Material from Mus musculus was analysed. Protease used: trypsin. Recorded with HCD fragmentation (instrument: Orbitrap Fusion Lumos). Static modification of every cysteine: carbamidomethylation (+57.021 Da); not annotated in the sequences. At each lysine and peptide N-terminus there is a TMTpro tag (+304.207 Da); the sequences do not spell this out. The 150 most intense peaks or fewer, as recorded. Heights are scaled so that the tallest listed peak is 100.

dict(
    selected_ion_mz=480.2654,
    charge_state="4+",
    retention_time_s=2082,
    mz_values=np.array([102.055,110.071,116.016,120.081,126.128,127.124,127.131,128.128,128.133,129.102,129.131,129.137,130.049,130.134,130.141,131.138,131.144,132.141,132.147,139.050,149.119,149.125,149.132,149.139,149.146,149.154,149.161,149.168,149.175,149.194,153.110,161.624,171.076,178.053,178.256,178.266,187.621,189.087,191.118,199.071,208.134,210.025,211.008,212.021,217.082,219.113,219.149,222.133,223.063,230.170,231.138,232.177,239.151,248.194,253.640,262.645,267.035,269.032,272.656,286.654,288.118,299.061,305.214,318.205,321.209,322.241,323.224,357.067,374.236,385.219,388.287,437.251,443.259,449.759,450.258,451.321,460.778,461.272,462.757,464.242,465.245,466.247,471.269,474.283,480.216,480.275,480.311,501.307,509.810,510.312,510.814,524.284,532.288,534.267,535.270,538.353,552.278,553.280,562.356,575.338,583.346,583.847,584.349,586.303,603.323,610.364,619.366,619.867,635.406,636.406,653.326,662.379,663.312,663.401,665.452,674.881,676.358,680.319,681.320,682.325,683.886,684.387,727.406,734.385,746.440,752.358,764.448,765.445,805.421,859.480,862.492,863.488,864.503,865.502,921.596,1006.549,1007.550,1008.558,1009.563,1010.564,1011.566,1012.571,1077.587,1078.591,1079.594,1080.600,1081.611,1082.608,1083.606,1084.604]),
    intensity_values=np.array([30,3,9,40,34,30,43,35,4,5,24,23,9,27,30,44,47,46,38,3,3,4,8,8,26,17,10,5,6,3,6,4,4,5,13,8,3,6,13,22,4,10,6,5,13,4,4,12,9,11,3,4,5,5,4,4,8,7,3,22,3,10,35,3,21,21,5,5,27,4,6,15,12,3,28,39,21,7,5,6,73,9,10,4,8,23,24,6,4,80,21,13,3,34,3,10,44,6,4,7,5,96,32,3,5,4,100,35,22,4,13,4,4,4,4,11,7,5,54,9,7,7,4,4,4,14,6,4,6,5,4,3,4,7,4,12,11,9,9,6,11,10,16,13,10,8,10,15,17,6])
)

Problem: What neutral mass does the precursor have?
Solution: Take the m/z, subtract 1.00728, multiply what remains by 4, and you get 1917.032 Da.

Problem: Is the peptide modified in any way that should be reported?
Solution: No, none.

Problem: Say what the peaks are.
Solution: 451.32: y_1, 538.35: y_2, 635.41: y_3, 318.21: y_3(2+), 764.45: y_4, 460.78: y_5(2+), 510.31: y_6(2+), 583.85: y_7(2+), 619.37: y_8(2+), 683.89: y_9(2+), 727.41: y_10(2+), 465.25: b_1, 552.28: b_2, 681.32: b_3, 752.36: b_4, 746.44: y_4-18, 501.31: y_6-18(2+), 575.34: y_7-17(2+), 610.36: y_8-18(2+), 674.88: y_9-18(2+), 534.27: b_2-18, 663.31: b_3-18, 437.25: a_1, 524.28: a_2, 653.33: a_3, 189.09: int. SE-28, 191.12: int. AF-28, 199.07: int. SE-18, 217.08: int. SE, 219.11: int. AF, 288.12: int. SEA, 385.22: int. VRE, 474.28: int. AFVR, 532.29: int. FVRE, 102.06: immonium E, 120.08: immonium F, 305.21: cleaved tag, 126.13: reporter ion, 127.12: reporter ion, 127.13: reporter ion, 128.13: reporter ion, 128.13: reporter ion, 129.13: reporter ion, 129.14: reporter ion, 130.13: reporter ion, 130.14: reporter ion, 131.14: reporter ion, 131.14: reporter ion, 132.14: reporter ion, 132.15: reporter ion, 466.25: b_1+i, 510.81: y_6(2+)+i, 535.27: b_2-18+i, 553.28: b_2+i, 584.35: y_7(2+)+i, 619.87: y_8(2+)+i, 636.41: y_3+i, 682.33: b_3+i, 684.39: y_9(2+)+i, 765.45: y_4+i

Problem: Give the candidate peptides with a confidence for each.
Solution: CSEAFVREPSK
Est. probability: 0.99